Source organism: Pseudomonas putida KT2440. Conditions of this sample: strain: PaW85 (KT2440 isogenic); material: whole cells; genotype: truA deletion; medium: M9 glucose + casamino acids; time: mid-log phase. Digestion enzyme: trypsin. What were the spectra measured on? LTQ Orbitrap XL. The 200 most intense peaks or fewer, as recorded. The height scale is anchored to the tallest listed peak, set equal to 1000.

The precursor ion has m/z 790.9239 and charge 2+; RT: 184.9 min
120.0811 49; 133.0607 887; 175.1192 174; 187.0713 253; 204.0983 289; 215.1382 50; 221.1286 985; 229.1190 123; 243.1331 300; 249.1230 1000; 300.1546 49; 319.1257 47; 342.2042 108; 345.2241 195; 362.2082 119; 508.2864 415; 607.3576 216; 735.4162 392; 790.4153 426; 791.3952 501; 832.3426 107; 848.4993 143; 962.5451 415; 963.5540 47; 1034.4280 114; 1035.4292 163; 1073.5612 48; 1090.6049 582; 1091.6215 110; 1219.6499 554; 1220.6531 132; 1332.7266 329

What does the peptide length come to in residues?
13 residues long.

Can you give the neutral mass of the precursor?
The expression (m/z − 1.00728) × 2 evaluates to 1579.833 Da.

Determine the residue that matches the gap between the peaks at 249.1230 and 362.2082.
Gap 113.0852: leucine or isoleucine (L/I), residue mass 113.0841.

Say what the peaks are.
120.0811,Imm-F
175.1192,y1
215.1382,int LE-CO
221.1286,a2
243.1331,int LE
249.1230,b2
345.2241,y3
362.2082,b3
508.2864,y4
607.3576,y5
735.4162,y6
848.4993,y7
962.5451,y8
963.5540,y8 iso1
1073.5612,b9
1090.6049,y9
1219.6499,y10
1220.6531,y10 iso1
1332.7266,y11

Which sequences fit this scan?
  TFLEQNLQVYGLR, probability 99%